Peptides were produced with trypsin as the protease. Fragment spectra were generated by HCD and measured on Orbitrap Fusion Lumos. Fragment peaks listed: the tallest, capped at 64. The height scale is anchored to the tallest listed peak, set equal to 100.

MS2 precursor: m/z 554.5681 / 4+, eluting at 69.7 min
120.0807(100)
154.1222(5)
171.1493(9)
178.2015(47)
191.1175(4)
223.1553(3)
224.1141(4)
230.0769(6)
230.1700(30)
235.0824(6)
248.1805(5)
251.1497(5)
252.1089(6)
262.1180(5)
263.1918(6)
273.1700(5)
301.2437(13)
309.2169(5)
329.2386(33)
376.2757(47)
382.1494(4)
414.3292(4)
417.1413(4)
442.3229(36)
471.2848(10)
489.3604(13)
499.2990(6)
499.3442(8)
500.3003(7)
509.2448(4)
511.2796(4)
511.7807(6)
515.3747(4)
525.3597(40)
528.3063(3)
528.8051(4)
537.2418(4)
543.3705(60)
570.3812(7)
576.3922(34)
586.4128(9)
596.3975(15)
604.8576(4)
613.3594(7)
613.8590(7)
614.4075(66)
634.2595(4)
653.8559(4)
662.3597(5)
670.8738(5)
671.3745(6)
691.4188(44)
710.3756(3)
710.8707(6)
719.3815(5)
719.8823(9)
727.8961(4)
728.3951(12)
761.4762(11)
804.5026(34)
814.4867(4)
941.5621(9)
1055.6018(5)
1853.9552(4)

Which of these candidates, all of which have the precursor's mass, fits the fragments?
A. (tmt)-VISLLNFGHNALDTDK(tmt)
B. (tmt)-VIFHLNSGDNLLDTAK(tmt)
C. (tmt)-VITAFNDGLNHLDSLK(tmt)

Choice C, (tmt)-VITAFNDGLNHLDSLK(tmt). Series b and y, matched ions: 3 for A, 3 for B and 17 for C.

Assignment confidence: 99%
Annotated peaks: 120.0807 F immonium, 223.1553 internal HL-CO, 224.1141 internal NH-CO, 230.0769 internal ND, 230.1700 tag ion, 251.1497 internal HL, 252.1089 internal NH, 262.1180 internal FN, 301.2437 a1, 329.2386 b1, 376.2757 y1, 414.3292 a2, 442.3229 b2, 471.2848 y6++, 489.3604 y2, 515.3747 a3, 525.3597 b3-H2O, 528.3063 y7++, 528.8051 y7++ M+1, 543.3705 b3, 576.3922 y3, 586.4128 a4, 596.3975 b4-H2O, 613.3594 y9++, 613.8590 y9++ M+1, 614.4075 b4, 662.3597 y10-NH3++, 670.8738 y10++, 671.3745 y10++ M+1, 691.4188 y4, 719.3815 y11-NH3++, 719.8823 y11-NH3++ M+1, 727.8961 y11++, 761.4762 b5, 804.5026 y5, 941.5621 y6, 1055.6018 y7